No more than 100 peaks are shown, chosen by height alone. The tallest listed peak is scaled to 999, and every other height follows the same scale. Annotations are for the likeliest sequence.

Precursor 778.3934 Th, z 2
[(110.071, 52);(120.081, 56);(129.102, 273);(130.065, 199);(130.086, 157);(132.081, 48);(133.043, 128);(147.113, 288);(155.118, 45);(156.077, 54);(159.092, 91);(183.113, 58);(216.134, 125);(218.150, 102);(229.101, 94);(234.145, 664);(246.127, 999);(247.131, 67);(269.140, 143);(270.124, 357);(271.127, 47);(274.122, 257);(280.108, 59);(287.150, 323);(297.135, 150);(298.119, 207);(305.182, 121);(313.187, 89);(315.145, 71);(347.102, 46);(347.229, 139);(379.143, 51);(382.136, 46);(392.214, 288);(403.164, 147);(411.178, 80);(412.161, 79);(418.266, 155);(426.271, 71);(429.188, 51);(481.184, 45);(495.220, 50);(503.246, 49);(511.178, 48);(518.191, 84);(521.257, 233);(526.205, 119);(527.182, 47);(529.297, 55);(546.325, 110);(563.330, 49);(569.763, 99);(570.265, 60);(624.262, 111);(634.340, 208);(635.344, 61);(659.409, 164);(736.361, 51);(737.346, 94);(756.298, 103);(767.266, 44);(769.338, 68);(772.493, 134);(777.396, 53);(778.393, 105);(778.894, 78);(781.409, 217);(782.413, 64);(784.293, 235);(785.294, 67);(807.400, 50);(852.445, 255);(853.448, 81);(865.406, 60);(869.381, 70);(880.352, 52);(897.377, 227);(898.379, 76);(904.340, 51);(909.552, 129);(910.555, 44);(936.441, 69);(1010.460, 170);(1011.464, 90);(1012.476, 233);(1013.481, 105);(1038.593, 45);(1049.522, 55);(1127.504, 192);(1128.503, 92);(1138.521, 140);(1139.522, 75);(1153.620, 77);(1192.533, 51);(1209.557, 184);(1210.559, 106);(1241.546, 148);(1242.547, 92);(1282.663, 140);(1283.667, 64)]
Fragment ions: 110.071 -> imm(H) | 129.102 -> y1-H2O | 130.086 -> y1-NH3 | 133.043 -> a1 | 147.113 -> y1 | 216.134 -> y2-H2O | 234.145 -> y2 | 246.127 -> a2 | 247.131 -> a2 M+1 | 274.122 -> b2 | 313.187 -> internal-LQA | 347.229 -> y3 | 382.136 -> internal-DEH | 403.164 -> b3 | 418.266 -> y4 | 426.271 -> internal-LLQA | 495.220 -> internal-DEHL | 511.178 -> internal-EDEH | 518.191 -> b4 | 529.297 -> y5-NH3 | 546.325 -> y5 | 569.763 -> b9(2+) | 570.265 -> b9(2+) M+1 | 659.409 -> y6 | 756.298 -> a6 | 772.493 -> y7 | 778.393 -> prec(2+) | 778.894 -> prec(2+) M+1 | 784.293 -> b6 | 785.294 -> b6 M+1 | 869.381 -> a7 | 897.377 -> b7 | 898.379 -> b7 M+1 | 909.552 -> y8 | 910.555 -> y8 M+1 | 1010.460 -> b8 | 1011.464 -> b8 M+1 | 1038.593 -> y9 | 1138.521 -> b9 | 1139.522 -> b9 M+1 | 1153.620 -> y10 | 1192.533 -> b10-NH3 | 1209.557 -> b10 | 1210.559 -> b10 M+1 | 1282.663 -> y11 | 1283.667 -> y11 M+1
Best hit: C(+57.02)LEDEHLLQAISK [99%]
Modifications: carbamidomethylation on C1; Elemental formula: C66H110N18O23S; Intensity explained: 53%; From protein: Phosphatidylinositol-3,5-bisphosphate 3-phosphatase MTMR6 (MTMR6, Q9Y217); Location: 214-226; Species: Homo sapiens; Measured neutral mass: 1554.772 Da; Order taken from the database: C1-L2

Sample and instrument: Organism: Homo sapiens. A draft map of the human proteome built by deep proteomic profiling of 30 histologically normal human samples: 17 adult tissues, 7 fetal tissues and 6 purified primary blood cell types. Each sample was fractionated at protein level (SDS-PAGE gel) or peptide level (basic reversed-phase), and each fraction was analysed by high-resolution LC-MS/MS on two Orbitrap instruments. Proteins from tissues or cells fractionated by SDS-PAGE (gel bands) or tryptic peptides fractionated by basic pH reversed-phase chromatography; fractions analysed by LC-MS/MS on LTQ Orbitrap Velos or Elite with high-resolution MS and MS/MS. Experimental condition: clinical group: histologically normal; time: adult; material: testis; extract: basic reversed-phase peptide fractionation; method: basic reversed-phase fractionation, LTQ Orbitrap Elite; fraction: 07. The sample was digested using trypsin. Method used for fragmentation: HCD.